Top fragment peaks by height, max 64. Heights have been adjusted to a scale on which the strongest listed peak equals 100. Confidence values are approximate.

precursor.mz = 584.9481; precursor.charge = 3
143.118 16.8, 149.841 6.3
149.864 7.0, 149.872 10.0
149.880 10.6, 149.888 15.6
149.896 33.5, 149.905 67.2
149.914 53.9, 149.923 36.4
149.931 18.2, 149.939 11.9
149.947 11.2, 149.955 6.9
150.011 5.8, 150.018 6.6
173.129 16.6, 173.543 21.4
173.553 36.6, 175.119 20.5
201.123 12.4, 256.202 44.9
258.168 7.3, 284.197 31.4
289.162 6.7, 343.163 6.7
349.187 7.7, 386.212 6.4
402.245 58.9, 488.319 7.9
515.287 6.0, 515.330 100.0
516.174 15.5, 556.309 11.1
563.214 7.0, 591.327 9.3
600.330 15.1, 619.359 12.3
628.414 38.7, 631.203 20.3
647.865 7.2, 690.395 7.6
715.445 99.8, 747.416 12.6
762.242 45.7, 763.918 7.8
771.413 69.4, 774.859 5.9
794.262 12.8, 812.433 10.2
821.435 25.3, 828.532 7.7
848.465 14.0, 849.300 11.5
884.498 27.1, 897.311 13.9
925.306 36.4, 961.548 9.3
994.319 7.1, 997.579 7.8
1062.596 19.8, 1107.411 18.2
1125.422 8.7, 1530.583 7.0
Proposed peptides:
- MPC[Carbamidomethyl]T[Formyl]EDYLSLILNR, 0.50
- [Formyl]-MPC[Carbamidomethyl]TEDYLSLILNR, 0.30
The doubt is over which residue is modified.
Precursor neutral mass: 1751.822 Da
Explained peaks (first sequence): y1 at 175.119, y2 at 289.162, y3 at 402.245, y4 at 515.330, y4(2+) at 258.168, y5 at 628.414, y6 at 715.445, y7 at 828.532, b6 at 762.242, b7 at 925.306, b9 at 1125.422, b9-H2O at 1107.411, a7 at 897.311, int. PC[Carbamidomethyl]T[Formyl]E at 516.174, int. PC[Carbamidomethyl]T[Formyl]ED at 631.203, int. PC[Carbamidomethyl]T[Formyl]EDY at 794.262

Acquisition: The sample was obtained from Mus musculus. Conditions of this sample: material: macrophage protein extract; treatment: LPS stimulation overnight; dose: 500 ng/ml LPS; extract: immunoprecipitation with biotinylated monoclonal antibody. Peptides were generated by digestion with trypsin. Fragmentation was carried out by HCD, with Orbitrap Fusion Lumos as the instrument.